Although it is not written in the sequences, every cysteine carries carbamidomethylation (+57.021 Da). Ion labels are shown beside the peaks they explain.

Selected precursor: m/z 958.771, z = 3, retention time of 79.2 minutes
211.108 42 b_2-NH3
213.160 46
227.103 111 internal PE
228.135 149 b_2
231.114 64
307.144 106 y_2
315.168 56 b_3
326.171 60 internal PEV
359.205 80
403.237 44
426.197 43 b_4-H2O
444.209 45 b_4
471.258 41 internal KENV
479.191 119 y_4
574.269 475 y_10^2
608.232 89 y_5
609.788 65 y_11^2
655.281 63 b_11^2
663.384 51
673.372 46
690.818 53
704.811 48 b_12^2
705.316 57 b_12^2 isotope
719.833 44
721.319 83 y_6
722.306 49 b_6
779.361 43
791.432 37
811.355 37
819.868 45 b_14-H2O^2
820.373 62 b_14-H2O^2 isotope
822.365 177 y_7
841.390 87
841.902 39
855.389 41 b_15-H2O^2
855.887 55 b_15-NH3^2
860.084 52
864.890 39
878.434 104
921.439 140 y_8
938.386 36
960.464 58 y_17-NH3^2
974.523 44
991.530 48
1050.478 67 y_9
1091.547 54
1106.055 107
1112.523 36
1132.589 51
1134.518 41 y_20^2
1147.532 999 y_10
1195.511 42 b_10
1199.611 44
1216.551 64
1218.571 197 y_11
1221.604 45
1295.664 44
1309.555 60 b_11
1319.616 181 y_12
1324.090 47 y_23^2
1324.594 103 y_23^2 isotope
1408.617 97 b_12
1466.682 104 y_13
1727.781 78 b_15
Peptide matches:
1. LNSEYDSEKENVFTAPEVTLEGDCK - firm
Monoisotopic mass: 2873.2913 Da; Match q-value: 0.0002; Order not shown by the fragments: L1-N2, S7-E10, G22-D23, C24-K25

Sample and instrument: The study covers Caenorhabditis briggsae and Pristionchus pacificus. Experimental condition: material: whole animals (gravid adults); genotype: wild type; treatment: IgG control (rabbit IgG); time: adult; extract: immunoprecipitation. Digestion was done with trypsin. Instrument: Q Exactive Plus; fragmentation: HCD.